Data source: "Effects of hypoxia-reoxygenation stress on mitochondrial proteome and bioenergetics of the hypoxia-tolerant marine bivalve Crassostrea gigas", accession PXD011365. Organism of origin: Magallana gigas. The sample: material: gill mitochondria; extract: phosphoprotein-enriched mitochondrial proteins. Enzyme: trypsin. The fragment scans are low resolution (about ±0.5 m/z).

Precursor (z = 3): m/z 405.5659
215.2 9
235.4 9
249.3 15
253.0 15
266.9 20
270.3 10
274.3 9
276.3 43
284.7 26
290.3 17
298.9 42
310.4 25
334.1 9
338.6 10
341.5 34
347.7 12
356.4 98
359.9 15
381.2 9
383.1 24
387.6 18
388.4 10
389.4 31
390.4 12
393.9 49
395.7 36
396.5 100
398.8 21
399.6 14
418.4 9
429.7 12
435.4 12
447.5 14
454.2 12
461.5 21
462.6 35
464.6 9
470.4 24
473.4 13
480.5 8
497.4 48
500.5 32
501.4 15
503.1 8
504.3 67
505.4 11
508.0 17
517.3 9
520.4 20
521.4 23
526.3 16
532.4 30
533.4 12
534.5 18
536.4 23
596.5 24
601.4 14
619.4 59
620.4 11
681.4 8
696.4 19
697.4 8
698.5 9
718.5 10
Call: LRVQVDDLTR (99%)
Modified residues: none
Elemental formula: C51H91N17O17
Calculated monoisotopic mass: 1213.6779 Da
Intensity explained: 38%
Bonds covered: 6 of 9
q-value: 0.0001
Species: Magallana gigas
Observed mass: 1213.676 Da
Residues whose order the peaks leave open: L1-R2, V3-Q4, T9-R10
Marked peaks: b4++ at 249.3, b2+ at 270.3, y2+ at 276.3, b5++ at 298.9, y5++ at 310.4, b6++ at 356.4, y6++ at 359.9, y3+ at 389.4, b8++ at 470.4, y8++ at 473.4, b4+ at 497.4, y4+ at 504.3, y4+ isotope at 505.4, b5+ at 596.5, y5+ at 619.4, y5+ isotope at 620.4, y6+ at 718.5